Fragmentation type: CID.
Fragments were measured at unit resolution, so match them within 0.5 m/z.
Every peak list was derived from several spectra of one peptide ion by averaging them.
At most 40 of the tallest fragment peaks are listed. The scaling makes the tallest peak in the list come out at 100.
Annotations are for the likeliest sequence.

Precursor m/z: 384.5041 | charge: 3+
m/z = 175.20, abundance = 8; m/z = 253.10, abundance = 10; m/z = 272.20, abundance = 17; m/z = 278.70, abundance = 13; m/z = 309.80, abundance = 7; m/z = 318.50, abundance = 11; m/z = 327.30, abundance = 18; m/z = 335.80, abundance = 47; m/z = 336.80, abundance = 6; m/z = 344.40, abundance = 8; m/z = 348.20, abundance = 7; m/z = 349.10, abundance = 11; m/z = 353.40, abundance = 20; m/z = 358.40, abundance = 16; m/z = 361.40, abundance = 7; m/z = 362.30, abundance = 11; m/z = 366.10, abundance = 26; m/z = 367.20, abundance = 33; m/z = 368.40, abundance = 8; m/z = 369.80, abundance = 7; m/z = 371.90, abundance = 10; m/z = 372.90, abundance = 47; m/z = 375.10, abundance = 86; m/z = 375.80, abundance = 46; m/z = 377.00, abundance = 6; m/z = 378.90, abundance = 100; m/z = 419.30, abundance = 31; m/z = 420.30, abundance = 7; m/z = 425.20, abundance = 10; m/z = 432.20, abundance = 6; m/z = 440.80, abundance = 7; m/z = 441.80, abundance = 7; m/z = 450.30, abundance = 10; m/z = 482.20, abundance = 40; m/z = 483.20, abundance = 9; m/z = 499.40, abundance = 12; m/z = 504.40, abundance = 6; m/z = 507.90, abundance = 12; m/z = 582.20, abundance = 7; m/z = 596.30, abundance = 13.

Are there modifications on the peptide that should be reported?
Nope.

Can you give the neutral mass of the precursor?
Take the m/z, subtract 1.00728, multiply what remains by 3, and you get 1150.490 Da.

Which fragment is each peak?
{"y1": 175.20, "b2": 253.10, "y2": 272.20, "y4^2+": 278.70, "y5^2+": 335.80, "b3-18": 349.10, "b6-18^2+": 358.40, "b3 or b6^2+": 367.20, "p-18^3+": 378.90, "y3": 419.30, "y3 isotope": 420.30, "b7^2+": 440.80, "y7^2+": 450.30, "b4": 482.20, "b4 isotope": 483.20, "y8^2+": 507.90, "b5": 596.30}

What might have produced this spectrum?
HDNDNHFPR (almost certain)

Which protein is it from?
Endopolyphosphatase (ppn1, Q9C1W8), residues 136 to 144.

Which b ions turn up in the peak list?
b2, b4, b5 and b7.